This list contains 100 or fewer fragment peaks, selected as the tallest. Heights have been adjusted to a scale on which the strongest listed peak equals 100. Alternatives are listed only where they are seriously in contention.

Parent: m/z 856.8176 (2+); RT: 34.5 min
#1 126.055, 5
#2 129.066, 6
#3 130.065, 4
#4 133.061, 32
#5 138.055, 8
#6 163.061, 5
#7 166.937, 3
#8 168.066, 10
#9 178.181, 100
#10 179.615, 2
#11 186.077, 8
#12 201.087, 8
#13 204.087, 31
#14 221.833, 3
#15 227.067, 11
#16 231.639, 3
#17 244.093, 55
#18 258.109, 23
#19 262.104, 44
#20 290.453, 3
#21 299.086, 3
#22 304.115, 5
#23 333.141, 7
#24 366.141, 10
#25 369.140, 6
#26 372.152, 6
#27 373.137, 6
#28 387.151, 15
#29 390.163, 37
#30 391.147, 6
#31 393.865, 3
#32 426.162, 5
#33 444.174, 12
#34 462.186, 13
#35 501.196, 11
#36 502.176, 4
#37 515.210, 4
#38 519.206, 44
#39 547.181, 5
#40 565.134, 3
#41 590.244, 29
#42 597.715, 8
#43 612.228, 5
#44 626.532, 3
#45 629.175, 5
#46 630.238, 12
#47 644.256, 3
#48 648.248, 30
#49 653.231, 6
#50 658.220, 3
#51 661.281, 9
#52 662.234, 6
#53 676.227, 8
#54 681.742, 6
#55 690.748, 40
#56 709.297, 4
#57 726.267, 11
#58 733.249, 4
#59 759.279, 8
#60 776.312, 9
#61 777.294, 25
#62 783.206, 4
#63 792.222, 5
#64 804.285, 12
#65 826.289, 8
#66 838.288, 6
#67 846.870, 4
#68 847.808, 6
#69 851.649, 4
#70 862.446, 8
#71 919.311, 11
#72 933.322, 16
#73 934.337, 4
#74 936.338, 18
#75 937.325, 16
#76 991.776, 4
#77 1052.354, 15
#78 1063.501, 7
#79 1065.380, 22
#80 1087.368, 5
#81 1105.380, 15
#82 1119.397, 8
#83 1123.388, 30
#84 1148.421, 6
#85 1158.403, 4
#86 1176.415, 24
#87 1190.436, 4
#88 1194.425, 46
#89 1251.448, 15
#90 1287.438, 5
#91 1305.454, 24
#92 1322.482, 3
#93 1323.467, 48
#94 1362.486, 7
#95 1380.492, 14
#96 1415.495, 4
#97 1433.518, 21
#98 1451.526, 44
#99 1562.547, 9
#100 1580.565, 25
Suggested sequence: TSDSAGEEC(cam)DAAEGAEN 0.99
Modified residues: carbamidomethylation on C9
Monoisotopic mass: 1711.6115 Da
Precursor error: +5.3 ppm
Matched intensity: 65%
Cleavages seen: 14 of 16
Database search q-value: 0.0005
Precursor neutral mass: 1711.621 Da
Assignments: internal AG = 129.066, y_1 = 133.061, internal AE = 201.087, y_2-H2O = 244.093, internal AGE = 258.109, y_2 = 262.104, b_3 = 304.115, y_3 = 333.141, y_4-H2O = 372.152, b_4-H2O = 373.137, internal AGEE = 387.151, y_4 = 390.163, b_4 = 391.147, b_5-H2O = 444.174, b_5 = 462.186, b_6-H2O = 501.196, y_5-NH3 = 502.176, b_6 = 519.206, y_6 = 590.244, b_7-H2O = 630.238, y_7-NH3 = 644.256, b_7 = 648.248, y_7 = 661.281, b_8-H2O = 759.279, y_8 = 776.312, b_8 = 777.294, precursor-H2O++ = 847.808, b_9-H2O = 919.311, y_9 = 936.338, b_9 = 937.325, b_10 = 1052.354, y_10 = 1065.380, b_11-H2O = 1105.380, b_11 = 1123.388, b_12-H2O = 1176.415, b_12 = 1194.425, y_12 = 1251.448, b_13-H2O = 1305.454, y_13 = 1322.482, b_13 = 1323.467, b_14-H2O = 1362.486, b_14 = 1380.492, b_15-H2O = 1433.518, b_15 = 1451.526, b_16-H2O = 1562.547, b_16 = 1580.565

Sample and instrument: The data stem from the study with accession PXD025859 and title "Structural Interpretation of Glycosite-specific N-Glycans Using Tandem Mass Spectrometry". The digest was prepared with trypsin. The instrument was Orbitrap Fusion Lumos, and the fragmentation method was HCD.